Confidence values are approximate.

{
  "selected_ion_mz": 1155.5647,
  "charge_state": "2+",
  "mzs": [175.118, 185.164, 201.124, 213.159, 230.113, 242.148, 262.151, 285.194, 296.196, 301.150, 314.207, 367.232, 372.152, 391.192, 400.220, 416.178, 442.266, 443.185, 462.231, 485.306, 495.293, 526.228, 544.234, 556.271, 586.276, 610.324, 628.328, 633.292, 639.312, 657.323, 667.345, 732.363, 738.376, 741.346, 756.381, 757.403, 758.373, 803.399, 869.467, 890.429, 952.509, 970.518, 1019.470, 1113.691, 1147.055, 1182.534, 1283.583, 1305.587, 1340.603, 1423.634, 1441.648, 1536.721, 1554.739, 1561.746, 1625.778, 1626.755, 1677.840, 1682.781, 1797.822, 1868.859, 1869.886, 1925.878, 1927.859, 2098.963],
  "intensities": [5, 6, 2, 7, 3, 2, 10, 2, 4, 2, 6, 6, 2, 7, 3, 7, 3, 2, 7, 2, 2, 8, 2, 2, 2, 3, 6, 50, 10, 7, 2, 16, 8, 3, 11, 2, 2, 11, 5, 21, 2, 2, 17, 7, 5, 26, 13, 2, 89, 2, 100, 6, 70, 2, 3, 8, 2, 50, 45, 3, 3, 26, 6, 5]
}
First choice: TLEQFHLSSM(+15.99)SSLGGPAAFSAR
Assignment confidence: very low
Other candidates: nothing close
Neutral mass: 2309.115 Da
Ions assigned: 1441.65 is y15; 1554.74 is y16; 756.38 is b6; 1536.72 is y16-H2O; 175.12 is y1; 869.47 is b7; 1147.06 is precursor-NH3++

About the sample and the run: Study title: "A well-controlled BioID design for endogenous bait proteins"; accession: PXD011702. The sample analysed here came from Homo sapiens. HCT116 cells, doxorubicin 1 µM and biotin 50 µM for 24 h, RIPA lysis, streptavidin bead enrichment of biotinylated proteins, on-bead trypsin digestion, label-free LC-MS/MS on Q Exactive (HCD). Enzyme used for proteolysis: trypsin. The instrument used was Q Exactive. Processing: isotope clusters collapsed and converted to charge 1; other peaks left as measured.